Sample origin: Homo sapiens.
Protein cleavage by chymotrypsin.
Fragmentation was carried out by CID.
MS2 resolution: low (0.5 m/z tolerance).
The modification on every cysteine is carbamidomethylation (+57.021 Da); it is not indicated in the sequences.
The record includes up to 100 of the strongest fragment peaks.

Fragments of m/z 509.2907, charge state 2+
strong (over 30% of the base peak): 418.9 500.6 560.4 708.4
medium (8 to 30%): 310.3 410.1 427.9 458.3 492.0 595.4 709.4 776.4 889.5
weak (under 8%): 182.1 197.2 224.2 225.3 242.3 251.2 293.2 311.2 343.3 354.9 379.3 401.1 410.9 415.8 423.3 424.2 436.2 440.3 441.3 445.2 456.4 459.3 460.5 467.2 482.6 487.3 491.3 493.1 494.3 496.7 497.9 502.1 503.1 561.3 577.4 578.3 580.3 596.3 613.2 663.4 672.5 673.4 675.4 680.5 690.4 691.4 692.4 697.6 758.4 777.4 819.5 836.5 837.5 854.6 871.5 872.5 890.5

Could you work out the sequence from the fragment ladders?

Taking the precursor at m/z 509.2907 with its charge of 2+, we get a neutral mass of 1016.567 Da.

Stepping through the y ions from the C-terminus, beginning from water plus a proton (19.018):
y1 182.1: +163.1 = Y
y2 310.3: +128.2 = K/Q
y3 423.3: +113.0 = L/I
y4 560.4: +137.1 = H
y5 675.4: +115.0 = D
y6 776.4: +101.0 = T
y7 889.5: +113.1 = L/I
From the final y ion to the whole peptide (MH+): 128.1 = K/Q

Start at 1.007 (a proton) and follow the b series from the N-terminus:
b2 242.3: +241.3 = tentatively K/Q + L/I, order unknown
b4 458.3: +216.0 = tentatively D + T, or E + S, order unknown
b5 595.4: +137.1 = H
b6 708.4: +113.0 = L/I
b7 836.5: +128.1 = K/Q
Remaining mass between the last b ion and MH+ - H2O: 163.1 = Y

Assigned peptide KLTDHLKY, theoretical mass 1016.565 Da. The steps do not tell L from I or K from Q, so the letters chosen there are not shown by the ladders.

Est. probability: 99%
Annotation:
mz,ion
500.6,precursor-H2O(2+)
418.9,b7(2+)
708.4,b6
560.4,y4
458.3,b4
889.5,y7
776.4,y6
595.4,b5
310.3,y2
709.4,b6 M+1
691.4,b6-NH3
242.3,b2
690.4,b6-H2O
890.5,y7 M+1
836.5,b7
561.3,y4 M+1
459.3,b4 M+1
423.3,y3
777.4,y6 M+1
596.3,b5 M+1
675.4,y5
577.4,b5-H2O
758.4,y6-H2O
871.5,y7-H2O
441.3,b4-NH3
440.3,b4-H2O
182.1,y1
837.5,b7 M+1
692.4,b6-NH3 M+1
424.2,y3 M+1